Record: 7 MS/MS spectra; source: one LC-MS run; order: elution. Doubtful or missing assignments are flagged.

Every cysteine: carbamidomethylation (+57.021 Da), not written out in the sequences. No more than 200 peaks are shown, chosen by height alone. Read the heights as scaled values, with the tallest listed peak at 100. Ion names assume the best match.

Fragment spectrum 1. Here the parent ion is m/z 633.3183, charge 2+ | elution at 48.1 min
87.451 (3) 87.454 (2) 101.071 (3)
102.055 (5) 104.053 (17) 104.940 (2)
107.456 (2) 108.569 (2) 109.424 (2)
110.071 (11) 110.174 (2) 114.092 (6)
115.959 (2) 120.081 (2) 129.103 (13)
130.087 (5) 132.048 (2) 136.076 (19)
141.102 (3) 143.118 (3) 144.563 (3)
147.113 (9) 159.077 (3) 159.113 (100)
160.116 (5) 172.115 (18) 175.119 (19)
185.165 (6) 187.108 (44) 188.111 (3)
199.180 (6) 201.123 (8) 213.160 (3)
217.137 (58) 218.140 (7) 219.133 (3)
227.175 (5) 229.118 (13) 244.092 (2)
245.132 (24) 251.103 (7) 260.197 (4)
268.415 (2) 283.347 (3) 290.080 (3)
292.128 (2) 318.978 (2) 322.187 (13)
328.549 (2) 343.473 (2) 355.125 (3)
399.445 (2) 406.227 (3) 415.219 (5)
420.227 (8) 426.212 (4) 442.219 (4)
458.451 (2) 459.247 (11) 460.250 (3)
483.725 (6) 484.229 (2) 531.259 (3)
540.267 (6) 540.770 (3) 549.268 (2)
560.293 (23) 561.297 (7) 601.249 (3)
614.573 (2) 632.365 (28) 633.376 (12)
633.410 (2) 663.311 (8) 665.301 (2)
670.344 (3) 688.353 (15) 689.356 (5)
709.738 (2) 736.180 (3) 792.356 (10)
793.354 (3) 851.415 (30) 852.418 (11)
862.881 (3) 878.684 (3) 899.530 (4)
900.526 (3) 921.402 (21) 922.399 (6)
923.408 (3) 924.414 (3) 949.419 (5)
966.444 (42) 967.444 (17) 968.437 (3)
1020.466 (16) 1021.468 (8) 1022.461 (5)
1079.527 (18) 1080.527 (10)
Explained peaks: -
Candidates: not identified
Measured neutral mass: 1264.622 Da

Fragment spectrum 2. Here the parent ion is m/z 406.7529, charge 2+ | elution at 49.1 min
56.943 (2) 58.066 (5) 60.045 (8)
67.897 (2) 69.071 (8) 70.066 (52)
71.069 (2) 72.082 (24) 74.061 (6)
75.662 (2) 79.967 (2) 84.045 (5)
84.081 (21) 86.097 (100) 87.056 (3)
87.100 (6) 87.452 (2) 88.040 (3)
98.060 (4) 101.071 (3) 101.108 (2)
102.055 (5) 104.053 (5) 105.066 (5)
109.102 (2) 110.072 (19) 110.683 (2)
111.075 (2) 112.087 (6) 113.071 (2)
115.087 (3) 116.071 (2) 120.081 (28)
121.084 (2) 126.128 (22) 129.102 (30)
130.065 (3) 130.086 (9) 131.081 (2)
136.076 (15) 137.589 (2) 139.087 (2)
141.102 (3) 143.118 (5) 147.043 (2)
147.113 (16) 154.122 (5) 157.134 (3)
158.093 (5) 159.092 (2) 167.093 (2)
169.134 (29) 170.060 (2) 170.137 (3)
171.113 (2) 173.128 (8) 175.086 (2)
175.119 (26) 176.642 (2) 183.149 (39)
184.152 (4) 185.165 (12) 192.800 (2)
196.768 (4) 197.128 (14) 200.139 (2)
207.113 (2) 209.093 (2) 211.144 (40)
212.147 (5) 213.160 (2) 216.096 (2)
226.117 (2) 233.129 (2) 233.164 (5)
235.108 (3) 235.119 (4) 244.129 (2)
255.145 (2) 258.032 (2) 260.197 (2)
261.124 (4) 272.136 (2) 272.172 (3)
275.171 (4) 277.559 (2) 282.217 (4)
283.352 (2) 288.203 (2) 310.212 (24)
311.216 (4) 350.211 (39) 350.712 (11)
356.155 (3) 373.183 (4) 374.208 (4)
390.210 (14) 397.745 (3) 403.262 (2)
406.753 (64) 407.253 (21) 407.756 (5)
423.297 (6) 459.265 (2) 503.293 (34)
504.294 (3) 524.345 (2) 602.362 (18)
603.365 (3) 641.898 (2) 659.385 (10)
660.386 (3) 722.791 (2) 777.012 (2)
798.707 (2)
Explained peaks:
175.119,y(1)
390.210,y(3)
503.293,y(4)
602.362,y(5)
211.144,b(2)
310.212,b(3)
423.297,b(4)
158.093,y(1)-NH3
373.183,y(3)-NH3
183.149,a(2)
282.217,a(3)
397.745,precursor-H2O++
406.753,precursor++
185.165,int(LV-CO)
213.160,int(LV)
216.096,int(SQ)
60.045,immonium S
70.066,immonium P
72.082,immonium V
84.045,immonium Q-NH3
86.097,immonium L/I
101.071,immonium Q
112.087,immonium R-NH3
71.069,immonium P isotope
87.100,immonium L/I isotope
184.152,a(2) isotope
212.147,b(2) isotope
311.216,b(3) isotope
407.253,precursor++ isotope
407.756,precursor++ 2nd isotope
504.294,y(4) isotope
603.365,y(5) isotope
Candidates:
1. PLVLSQR	35%
2. none of these	65%
Measured neutral mass: 811.491 Da

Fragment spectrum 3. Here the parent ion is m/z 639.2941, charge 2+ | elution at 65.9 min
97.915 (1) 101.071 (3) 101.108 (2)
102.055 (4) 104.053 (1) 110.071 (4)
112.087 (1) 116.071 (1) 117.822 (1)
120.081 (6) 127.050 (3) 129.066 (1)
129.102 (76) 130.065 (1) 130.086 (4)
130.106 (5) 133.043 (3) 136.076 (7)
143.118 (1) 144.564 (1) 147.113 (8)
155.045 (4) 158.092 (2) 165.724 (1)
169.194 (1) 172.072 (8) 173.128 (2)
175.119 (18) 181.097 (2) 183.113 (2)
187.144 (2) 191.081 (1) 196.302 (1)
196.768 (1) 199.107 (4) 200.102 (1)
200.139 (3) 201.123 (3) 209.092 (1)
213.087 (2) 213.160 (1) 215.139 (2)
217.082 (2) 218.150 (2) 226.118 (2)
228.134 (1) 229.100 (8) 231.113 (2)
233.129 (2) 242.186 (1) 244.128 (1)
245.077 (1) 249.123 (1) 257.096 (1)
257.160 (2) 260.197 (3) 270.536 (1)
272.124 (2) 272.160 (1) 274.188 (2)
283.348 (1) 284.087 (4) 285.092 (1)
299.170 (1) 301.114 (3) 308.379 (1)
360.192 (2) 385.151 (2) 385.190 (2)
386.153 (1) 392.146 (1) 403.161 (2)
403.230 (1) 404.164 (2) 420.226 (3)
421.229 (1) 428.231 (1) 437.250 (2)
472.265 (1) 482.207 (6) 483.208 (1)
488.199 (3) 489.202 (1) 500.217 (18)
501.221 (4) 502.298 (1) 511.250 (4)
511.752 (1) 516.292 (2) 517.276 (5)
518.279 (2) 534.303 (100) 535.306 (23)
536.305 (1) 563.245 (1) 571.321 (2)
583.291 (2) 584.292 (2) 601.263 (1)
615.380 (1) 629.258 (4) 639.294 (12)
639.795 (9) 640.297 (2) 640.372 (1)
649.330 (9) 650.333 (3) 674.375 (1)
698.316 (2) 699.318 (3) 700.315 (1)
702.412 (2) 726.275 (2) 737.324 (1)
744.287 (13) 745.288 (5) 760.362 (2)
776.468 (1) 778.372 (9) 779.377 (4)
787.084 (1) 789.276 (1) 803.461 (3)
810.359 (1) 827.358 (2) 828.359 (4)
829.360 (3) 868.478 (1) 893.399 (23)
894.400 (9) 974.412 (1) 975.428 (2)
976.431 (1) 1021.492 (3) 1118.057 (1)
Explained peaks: -
Candidates: not identified
Measured neutral mass: 1276.574 Da

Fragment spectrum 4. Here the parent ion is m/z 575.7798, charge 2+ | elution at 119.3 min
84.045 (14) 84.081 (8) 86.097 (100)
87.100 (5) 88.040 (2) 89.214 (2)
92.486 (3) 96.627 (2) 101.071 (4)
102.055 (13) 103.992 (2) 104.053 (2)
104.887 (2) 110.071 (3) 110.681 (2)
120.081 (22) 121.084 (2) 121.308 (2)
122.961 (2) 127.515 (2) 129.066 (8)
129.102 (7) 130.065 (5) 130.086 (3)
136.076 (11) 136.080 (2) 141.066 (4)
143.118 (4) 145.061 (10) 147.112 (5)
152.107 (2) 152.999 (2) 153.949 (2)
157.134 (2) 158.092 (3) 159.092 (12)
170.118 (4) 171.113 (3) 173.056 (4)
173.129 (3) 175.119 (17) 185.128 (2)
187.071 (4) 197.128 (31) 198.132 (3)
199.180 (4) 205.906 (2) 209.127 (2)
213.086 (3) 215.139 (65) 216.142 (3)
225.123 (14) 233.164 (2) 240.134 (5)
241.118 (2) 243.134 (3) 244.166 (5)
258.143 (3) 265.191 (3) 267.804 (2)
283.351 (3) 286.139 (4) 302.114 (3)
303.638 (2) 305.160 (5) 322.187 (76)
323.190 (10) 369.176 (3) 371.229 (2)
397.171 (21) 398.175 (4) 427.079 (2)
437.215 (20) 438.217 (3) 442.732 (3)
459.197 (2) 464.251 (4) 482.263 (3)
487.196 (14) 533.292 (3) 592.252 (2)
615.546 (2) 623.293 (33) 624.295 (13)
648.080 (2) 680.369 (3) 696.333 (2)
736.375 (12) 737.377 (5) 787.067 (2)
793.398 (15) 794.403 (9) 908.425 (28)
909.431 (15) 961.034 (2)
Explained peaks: -
Candidates: not identified
Measured neutral mass: 1149.545 Da

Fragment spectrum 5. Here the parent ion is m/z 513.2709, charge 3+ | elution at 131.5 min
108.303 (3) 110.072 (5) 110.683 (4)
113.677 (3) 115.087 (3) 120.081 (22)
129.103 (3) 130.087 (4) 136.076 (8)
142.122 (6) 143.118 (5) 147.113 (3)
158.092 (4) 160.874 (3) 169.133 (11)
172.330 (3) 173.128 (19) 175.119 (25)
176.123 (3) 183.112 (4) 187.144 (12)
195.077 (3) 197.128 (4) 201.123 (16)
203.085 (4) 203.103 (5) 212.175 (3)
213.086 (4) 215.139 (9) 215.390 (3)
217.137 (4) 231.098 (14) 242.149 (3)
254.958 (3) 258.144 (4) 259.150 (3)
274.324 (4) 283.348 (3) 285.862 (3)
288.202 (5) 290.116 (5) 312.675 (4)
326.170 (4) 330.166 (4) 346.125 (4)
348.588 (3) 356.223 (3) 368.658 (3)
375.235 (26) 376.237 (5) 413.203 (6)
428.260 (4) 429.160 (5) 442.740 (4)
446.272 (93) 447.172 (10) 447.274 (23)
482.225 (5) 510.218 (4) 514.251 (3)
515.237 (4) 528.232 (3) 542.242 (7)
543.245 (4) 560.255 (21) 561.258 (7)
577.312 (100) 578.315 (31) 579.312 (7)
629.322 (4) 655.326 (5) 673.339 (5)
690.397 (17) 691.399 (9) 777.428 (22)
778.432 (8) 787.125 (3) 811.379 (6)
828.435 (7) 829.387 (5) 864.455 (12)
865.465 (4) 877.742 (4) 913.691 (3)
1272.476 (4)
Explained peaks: -
Candidates: unassigned
Measured neutral mass: 1536.791 Da

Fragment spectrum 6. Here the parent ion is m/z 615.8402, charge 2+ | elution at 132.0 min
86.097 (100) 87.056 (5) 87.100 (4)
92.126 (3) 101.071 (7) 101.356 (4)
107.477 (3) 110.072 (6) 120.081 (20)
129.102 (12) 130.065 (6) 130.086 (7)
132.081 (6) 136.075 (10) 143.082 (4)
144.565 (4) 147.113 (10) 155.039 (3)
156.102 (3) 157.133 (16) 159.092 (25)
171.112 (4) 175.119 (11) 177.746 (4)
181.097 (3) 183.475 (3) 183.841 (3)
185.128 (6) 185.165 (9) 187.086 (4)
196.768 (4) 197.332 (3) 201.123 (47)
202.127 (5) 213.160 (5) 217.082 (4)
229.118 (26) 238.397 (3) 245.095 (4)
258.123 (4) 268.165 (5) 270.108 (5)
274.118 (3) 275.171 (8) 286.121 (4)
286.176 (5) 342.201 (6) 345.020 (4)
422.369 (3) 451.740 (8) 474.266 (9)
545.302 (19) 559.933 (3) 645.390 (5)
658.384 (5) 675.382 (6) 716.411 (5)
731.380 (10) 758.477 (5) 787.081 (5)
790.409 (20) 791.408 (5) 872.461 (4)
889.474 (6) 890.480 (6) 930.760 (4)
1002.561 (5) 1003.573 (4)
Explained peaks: -
Candidates: not identified
Measured neutral mass: 1229.666 Da

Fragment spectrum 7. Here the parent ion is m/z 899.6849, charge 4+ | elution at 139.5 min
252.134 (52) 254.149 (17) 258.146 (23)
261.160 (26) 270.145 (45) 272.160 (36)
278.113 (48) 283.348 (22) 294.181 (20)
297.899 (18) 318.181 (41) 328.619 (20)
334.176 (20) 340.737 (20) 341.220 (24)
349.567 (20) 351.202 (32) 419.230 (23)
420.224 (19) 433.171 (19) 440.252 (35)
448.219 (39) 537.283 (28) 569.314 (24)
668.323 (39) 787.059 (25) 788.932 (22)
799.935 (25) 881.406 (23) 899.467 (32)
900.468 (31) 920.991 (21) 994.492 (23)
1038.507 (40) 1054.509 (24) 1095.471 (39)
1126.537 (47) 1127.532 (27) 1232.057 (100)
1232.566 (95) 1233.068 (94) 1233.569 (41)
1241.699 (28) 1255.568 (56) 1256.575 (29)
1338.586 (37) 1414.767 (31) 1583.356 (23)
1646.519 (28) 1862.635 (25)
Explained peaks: -
Candidates: unknown
Measured neutral mass: 3594.710 Da

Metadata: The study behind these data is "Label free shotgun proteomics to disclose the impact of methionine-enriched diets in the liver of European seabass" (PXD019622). This sample is of Dicentrarchus labrax origin. Sample details: material: liver; time: 85 days of feeding. Proteins were digested with trypsin. Measured on Q Exactive.